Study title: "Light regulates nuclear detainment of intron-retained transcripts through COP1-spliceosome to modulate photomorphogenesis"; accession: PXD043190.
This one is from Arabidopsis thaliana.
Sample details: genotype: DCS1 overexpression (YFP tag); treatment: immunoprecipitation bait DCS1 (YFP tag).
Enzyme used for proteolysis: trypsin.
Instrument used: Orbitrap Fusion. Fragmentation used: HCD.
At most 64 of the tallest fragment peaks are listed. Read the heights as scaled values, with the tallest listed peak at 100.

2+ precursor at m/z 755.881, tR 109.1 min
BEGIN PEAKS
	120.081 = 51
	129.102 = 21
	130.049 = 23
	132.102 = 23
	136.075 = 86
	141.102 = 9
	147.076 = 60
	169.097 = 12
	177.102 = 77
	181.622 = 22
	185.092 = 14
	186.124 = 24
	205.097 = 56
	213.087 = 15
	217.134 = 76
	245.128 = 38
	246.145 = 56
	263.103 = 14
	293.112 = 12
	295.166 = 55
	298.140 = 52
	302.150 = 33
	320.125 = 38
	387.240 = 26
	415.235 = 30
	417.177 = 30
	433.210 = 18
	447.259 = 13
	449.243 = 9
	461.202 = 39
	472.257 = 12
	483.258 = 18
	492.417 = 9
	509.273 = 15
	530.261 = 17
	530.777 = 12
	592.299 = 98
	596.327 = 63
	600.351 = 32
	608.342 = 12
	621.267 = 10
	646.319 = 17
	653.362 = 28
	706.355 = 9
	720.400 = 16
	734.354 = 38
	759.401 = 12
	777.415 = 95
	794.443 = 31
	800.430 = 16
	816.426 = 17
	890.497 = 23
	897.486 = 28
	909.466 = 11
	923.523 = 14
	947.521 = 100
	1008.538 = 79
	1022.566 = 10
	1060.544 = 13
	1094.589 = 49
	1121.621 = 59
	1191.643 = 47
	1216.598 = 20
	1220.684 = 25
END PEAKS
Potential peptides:
  GFDPFGLGKPAEYL	99%
PTMs: none; Molecular formula: C73H103N15O20; Monoisotopic mass: 1509.7504 Da; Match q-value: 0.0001; Measured neutral mass: 1509.747 Da; Specificity: one end was not made by the enzyme
Matched peaks: imm F 120.081, y1 132.102, imm Y 136.075, int(PA-28) 141.102, int(PA) 169.097, a2 177.102, int(DP-28) 185.092, int(GK) 186.124, b2 205.097, int(DP) 213.087, int(PF-28) 217.134, int(PF) 245.128, int(FD) 263.103, int(EY) 293.112, y2 295.166, int(PAE) 298.140, int(PFG) 302.150, b3 320.125, int(PFGL) 415.235, b4 417.177, int(PAEY) 461.202, int(PFGLG) 472.257, y5 592.299, y11^2+ 596.327, int(PFGLGK) 600.351, b6 621.267, a7 706.355, y6 720.400, b7 734.354, y7-18 759.401, y7 777.415, y8 890.497, y9 947.521, y10 1094.589, y11 1191.643, b12 1216.598